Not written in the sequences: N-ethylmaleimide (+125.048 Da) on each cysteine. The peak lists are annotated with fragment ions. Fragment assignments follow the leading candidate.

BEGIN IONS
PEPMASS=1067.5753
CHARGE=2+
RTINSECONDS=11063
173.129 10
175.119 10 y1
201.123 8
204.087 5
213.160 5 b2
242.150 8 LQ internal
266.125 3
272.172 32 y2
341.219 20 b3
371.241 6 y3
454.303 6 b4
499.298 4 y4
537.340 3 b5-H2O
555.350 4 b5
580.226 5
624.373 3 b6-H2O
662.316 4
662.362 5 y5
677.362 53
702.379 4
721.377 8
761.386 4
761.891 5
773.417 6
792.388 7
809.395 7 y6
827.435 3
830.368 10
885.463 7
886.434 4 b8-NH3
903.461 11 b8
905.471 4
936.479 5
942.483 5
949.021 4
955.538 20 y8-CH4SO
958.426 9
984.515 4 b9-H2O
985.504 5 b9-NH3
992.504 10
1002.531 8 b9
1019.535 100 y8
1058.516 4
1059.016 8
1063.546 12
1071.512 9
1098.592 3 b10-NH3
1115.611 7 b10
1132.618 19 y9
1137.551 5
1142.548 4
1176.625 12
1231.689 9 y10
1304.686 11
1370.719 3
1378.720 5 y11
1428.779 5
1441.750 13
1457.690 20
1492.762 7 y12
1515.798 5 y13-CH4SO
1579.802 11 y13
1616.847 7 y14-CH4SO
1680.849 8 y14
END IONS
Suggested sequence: VLQLTSNM[Oxidation]VIPIM[Oxidation]YQVPR (confidence 99%)
Elemental formula: C95H160N24O27S2
Theoretical neutral mass: 2133.1326 Da
Precursor mass error: +1.6 ppm
Share of listed intensity explained: 55%
Bonds covered: 15 of 17
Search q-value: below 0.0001
Observed mass: 2133.136 Da

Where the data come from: The origin of the sample is Drosophila melanogaster. Recorded for this sample: strain: S2R+; material: cells; genotype: control knockdown (lacZ dsRNA). Digestion was done with trypsin. For these measurements the instrument was Q Exactive Plus and fragmentation was done by HCD.